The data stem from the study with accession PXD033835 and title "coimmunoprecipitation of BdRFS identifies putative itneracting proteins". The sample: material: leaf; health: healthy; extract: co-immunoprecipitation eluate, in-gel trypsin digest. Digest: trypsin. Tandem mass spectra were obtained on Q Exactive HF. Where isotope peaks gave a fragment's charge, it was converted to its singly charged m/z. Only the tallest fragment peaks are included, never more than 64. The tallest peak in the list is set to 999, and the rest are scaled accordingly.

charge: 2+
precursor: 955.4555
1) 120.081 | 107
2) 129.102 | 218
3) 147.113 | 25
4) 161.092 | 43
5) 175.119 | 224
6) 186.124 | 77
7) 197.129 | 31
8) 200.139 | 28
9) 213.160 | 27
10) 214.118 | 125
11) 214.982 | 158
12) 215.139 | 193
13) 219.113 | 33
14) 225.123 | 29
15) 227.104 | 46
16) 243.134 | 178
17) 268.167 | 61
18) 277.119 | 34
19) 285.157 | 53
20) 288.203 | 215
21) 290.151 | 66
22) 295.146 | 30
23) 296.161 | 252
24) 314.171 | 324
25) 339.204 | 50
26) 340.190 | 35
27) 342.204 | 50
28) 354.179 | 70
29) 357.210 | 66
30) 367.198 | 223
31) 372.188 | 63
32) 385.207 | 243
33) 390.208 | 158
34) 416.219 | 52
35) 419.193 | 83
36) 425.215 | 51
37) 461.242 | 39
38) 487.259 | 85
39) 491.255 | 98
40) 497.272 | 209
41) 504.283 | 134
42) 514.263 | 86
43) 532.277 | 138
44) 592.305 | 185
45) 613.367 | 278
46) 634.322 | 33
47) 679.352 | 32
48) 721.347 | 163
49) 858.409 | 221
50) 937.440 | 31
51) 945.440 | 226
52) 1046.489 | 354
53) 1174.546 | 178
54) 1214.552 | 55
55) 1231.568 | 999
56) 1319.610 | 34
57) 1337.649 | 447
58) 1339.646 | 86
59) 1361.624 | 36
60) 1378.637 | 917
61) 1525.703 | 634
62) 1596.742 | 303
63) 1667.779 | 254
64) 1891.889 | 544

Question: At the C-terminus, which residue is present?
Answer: R = arginine.

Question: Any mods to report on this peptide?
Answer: The answer is no.

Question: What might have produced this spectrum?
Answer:
#1 ELAAFFGQTSHETTGGTR, probability 99%

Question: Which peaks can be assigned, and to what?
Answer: 1231.568 (y12) | 1378.637 (y13) | 1525.703 (y14) | 1046.489 (y10) | 314.171 (b3) | 1596.742 (y15) | 1667.779 (y16) | 296.161 (b3-18) | 385.207 (b4) | 945.440 (y9) | 175.119 (y1) | 367.198 (b4-18) | 858.409 (y8) | 215.139 (a2) | 592.305 (y6) | 1174.546 (y11) | 243.134 (b2) | 721.347 (y7) | 390.208 (y4) | 532.277 (b5) | 504.283 (a5) | 120.081 (immonium F) | 491.255 (y5) | 514.263 (b5-18) | 290.151 (internal-AAF) | 219.113 (internal-AF) | 679.352 (b6) | 295.146 (internal-FF) | 225.123 (b2-18)